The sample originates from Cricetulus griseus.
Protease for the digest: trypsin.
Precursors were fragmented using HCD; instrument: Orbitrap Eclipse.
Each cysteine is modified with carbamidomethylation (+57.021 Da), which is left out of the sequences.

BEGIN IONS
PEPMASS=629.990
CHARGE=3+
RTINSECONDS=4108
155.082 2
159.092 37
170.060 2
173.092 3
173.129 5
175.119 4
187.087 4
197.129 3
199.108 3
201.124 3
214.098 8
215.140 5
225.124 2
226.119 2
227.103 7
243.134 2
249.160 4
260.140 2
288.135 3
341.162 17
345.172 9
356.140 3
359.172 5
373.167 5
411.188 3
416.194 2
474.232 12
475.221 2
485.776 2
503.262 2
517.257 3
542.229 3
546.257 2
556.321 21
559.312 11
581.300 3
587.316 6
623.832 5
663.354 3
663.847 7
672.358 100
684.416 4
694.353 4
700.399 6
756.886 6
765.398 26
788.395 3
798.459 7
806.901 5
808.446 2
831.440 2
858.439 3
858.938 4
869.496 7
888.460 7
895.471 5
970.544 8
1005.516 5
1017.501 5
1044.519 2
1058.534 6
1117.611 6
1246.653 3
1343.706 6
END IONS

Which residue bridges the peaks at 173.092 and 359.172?
The match is tryptophan (W): gap 186.080, residue mass 186.079.

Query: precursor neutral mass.
1886.948 Da, found by subtracting 1.00728 from the m/z and multiplying the difference by 3.

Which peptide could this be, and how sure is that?
1) ATWWPEFTANKPVANR | high

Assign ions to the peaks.
175.12 y1 +R
556.32 y5
684.42 y6 +K
798.46 y7 +N
869.50 y8 +A
970.54 y9 +T
485.78 y9²⁺
1117.61 y10 +F
559.31 y10²⁺
1246.65 y11 +E
623.83 y11²⁺
1343.71 y12 +P
672.36 y12²⁺
765.40 y13²⁺ +W
858.44 y14²⁺ +W
173.09 b2 +AT
359.17 b3 +W
663.35 y12-H2O²⁺
663.85 y12-NH3²⁺
756.89 y13-NH3²⁺
155.08 b2-H2O
341.16 b3-H2O
197.13 internal PV
199.11 internal PE-CO
227.10 internal PE
260.14 internal TW-CO
288.14 internal TW
345.17 internal WW-CO
373.17 internal WW
475.22 internal PEFT
546.26 internal PEFTA
159.09 immonium W
858.94 y14²⁺ M+1